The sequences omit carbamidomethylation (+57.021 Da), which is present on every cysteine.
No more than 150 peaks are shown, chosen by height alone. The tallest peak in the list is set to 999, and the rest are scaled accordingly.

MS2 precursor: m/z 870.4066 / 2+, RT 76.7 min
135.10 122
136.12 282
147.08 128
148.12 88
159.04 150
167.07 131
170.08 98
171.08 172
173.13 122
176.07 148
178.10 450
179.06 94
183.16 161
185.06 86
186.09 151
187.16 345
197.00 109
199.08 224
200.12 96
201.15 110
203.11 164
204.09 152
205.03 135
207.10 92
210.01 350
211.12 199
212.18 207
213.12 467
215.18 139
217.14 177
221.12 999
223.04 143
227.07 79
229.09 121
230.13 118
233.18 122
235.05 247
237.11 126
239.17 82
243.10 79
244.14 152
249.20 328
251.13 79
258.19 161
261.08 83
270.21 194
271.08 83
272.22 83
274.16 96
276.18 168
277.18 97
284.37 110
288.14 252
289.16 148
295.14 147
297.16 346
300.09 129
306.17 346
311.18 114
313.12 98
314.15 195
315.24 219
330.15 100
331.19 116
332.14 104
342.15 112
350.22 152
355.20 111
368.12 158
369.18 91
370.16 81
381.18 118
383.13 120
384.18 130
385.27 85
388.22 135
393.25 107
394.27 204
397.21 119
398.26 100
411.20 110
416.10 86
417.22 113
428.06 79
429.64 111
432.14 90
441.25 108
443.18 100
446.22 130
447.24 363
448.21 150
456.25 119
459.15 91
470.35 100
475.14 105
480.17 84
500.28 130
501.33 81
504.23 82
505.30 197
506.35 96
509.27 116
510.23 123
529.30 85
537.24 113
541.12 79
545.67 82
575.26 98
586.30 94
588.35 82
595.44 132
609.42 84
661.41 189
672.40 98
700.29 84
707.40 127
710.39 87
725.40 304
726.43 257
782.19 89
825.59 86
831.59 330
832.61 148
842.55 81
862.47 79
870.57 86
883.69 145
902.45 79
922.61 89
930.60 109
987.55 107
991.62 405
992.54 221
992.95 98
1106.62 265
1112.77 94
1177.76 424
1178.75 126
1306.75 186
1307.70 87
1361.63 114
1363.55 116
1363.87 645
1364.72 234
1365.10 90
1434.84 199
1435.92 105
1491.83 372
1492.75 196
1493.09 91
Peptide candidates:
* TFGAGEADCGLRPLFE (prob. 0.99)
Modifications: only the fixed ones | Molecular formula: C76H114N20O25S | Theoretical neutral mass: 1738.7985 Da | Backbone bonds with an ion: 11 of 15 | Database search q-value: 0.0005 | Precursor neutral mass: 1738.799 Da | Cleavage: one end was not made by the enzyme
Explained peaks:
- a2, 221.12
- b2, 249.20
- b3-H2O, 288.14
- y2, 295.14
- b3, 306.17
- y4, 505.30
- y5, 661.41
- y7, 831.59
- y7 M+1, 832.61
- y8, 991.62
- y8 M+1, 992.54
- y9, 1106.62
- y10, 1177.76
- y10 M+1, 1178.75
- y11, 1306.75
- y11 M+1, 1307.70
- y12, 1363.87
- y12 M+1, 1364.72
- y13, 1434.84
- y13 M+1, 1435.92
- y14, 1491.83
- y14 M+1, 1492.75

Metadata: Proteolysis was carried out with trypsin. Fragmentation: HCD. Fragment m/z values are accurate only to about 0.5.